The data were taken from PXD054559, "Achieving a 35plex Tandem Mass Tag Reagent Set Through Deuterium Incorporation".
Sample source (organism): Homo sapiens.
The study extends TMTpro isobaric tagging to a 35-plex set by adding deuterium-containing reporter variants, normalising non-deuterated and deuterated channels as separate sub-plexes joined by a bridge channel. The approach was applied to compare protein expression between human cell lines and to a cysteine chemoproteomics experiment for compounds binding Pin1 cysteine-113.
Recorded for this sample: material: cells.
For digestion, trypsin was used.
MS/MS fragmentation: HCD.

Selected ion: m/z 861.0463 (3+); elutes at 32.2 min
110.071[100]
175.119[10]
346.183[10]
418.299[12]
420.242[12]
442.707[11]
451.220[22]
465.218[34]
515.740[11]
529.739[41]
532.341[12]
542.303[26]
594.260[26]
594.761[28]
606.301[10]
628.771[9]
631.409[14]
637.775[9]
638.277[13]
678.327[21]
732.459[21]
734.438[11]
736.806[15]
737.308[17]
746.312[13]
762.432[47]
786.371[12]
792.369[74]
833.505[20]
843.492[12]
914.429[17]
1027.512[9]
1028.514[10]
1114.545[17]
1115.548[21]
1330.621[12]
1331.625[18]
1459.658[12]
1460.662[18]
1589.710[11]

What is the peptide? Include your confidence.
[+304.2071]-DEENHEESESLQEDM[+15.9949]LGNR
Confidence: 99%
Other possibilities: none

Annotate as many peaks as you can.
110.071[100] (immonium H)
175.119[10] (y(1))
346.183[10] (y(3))
418.299[12] (n/a)
420.242[12] (b(1))
442.707[11] (n/a)
451.220[22] (n/a)
465.218[34] (b(5) 2+)
515.740[11] (n/a)
529.739[41] (b(6) 2+)
532.341[12] (n/a)
542.303[26] (y(5)-CH4SO)
594.260[26] (b(7) 2+)
594.761[28] (b(7) 2+ 13C)
606.301[10] (y(5))
628.771[9] (b(8)-H2O 2+)
631.409[14] (n/a)
637.775[9] (b(8) 2+)
638.277[13] (b(8) 2+ 13C)
678.327[21] (b(3))
732.459[21] (n/a)
734.438[11] (n/a)
736.806[15] (b(10)-H2O 2+)
737.308[17] (b(10)-H2O 2+ 13C)
746.312[13] (n/a)
762.432[47] (n/a)
786.371[12] (y(7)-CH4SO)
792.369[74] (b(4))
833.505[20] (n/a)
843.492[12] (n/a)
914.429[17] (y(8)-CH4SO)
1027.512[9] (y(9)-CH4SO)
1028.514[10] (y(9)-CH4SO 13C)
1114.545[17] (y(10)-CH4SO)
1115.548[21] (y(10)-CH4SO 13C)
1330.621[12] (y(12)-CH4SO)
1331.625[18] (y(12)-CH4SO 13C)
1459.658[12] (y(13)-CH4SO)
1460.662[18] (y(13)-CH4SO 13C)
1589.710[11] (n/a)